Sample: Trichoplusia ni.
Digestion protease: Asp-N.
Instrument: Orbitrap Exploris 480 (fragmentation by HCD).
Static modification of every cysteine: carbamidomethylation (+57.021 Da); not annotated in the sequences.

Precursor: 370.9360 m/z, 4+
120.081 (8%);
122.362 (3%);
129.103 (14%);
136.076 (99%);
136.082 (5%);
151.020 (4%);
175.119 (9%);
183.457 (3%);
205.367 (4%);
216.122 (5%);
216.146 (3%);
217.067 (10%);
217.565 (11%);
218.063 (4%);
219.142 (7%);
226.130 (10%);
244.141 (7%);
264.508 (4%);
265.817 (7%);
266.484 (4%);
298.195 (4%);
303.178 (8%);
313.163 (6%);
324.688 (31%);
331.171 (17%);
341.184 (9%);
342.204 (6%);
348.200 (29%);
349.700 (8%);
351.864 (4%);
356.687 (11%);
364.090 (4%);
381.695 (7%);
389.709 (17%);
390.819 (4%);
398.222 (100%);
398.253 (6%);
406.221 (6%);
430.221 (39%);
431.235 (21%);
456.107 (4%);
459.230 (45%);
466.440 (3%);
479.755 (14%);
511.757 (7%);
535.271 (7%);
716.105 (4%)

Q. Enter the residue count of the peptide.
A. 11 residues long.

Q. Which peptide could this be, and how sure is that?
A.
1) RSSQYPHRM(ox)RF | very high, 98%

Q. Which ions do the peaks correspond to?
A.
immonium F: 120.081
immonium Y: 136.076
a2: 216.146
b2-H2O: 226.130
b2: 244.141
a3: 303.178
y4^2: 313.163
b3: 331.171
y5^2: 381.695
y6-CH4SO^2: 398.222
y6^2: 430.221
a4: 431.235
b4: 459.230
y7-CH4SO^2: 479.755
y7^2: 511.757

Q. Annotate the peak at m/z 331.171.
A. m/z 331.171 is assigned as b3, that is, the first 3 residues (RSS), charge 1+.

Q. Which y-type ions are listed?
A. y4, y5, y6 and y7.